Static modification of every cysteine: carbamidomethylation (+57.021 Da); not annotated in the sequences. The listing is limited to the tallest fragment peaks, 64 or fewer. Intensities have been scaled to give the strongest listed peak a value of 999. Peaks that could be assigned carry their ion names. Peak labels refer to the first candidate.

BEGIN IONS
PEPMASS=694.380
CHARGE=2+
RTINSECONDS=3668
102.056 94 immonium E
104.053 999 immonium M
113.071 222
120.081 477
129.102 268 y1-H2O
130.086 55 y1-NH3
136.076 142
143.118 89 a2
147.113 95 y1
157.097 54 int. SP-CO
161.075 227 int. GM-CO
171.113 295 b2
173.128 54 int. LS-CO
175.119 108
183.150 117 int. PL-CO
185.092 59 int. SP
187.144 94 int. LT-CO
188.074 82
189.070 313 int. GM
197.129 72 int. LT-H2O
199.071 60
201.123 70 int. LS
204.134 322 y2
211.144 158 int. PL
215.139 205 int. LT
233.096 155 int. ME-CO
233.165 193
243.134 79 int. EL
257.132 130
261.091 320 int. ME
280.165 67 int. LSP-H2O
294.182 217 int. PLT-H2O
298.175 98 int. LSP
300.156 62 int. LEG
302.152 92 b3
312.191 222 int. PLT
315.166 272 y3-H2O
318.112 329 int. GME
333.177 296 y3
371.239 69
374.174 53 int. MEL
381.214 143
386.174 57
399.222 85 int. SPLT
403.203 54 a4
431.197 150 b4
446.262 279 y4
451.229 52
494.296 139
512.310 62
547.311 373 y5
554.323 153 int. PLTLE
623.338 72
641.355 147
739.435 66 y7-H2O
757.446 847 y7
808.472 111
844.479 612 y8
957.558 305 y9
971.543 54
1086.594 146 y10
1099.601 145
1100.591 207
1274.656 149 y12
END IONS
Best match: IGMELSPLTLEGK
Confidence: 99%
Not ruled out: nothing close
PTMs: none
Elemental formula: C61H106N14O20S
Theoretical neutral mass: 1386.7429 Da
Bonds covered: 11 of 12
Observed mass: 1386.745 Da
Residues the ladder does not order: P7-L8

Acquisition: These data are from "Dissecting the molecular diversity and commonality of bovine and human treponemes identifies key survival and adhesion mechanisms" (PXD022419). The sample: material: cell pellet. Proteins were cut into peptides with trypsin. Instrument of acquisition: Q Exactive.